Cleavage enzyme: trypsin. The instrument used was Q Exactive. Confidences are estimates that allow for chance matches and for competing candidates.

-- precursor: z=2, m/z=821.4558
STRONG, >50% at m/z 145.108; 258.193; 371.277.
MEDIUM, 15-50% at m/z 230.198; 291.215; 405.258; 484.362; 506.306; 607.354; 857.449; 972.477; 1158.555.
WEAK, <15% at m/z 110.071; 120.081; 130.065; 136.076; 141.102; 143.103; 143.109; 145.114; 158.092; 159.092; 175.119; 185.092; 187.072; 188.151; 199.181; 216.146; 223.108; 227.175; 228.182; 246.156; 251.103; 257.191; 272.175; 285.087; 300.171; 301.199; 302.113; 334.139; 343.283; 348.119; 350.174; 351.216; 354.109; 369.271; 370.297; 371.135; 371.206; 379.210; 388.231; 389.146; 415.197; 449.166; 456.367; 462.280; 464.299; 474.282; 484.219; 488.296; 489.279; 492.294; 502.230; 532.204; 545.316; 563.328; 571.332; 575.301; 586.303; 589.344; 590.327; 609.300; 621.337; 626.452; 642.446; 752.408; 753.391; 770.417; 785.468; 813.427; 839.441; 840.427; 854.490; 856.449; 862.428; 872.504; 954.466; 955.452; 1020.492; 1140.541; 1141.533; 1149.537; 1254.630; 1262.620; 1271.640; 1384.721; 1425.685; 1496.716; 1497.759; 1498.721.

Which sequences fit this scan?
(itraq4)-LIIWDSYTTNK(itraq4)
Confidence: 0.99

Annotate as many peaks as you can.
136.076 imm. Y
145.108 whole tag
159.092 imm. W
199.181 int II-CO
223.108 int SY-CO
227.175 int II
230.198 a1
251.103 int SY
258.193 b1
272.175 int IW-CO
291.215 y1
300.171 int IW
302.113 int WD
343.283 a2
371.135 int WDS-H2O
371.277 b2
388.231 y2-NH3
389.146 int WDS
405.258 y2
415.197 int IWD
456.367 a3
484.362 b3
488.296 y3-H2O
489.279 y3-NH3
502.230 int IWDS
506.306 y3
589.344 y4-H2O
590.327 y4-NH3
607.354 y4
752.408 y5-H2O
753.391 y5-NH3
770.417 y5
785.468 b5
839.441 y6-H2O
840.427 y6-NH3
854.490 b6-H2O
857.449 y6
872.504 b6
954.466 y7-H2O
955.452 y7-NH3
972.477 y7
1140.541 y8-H2O
1141.533 y8-NH3
1158.555 y8
1271.640 y9
1384.721 y10

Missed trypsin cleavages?
Zero.

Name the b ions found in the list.
b1, b2, b3, b5 and b6.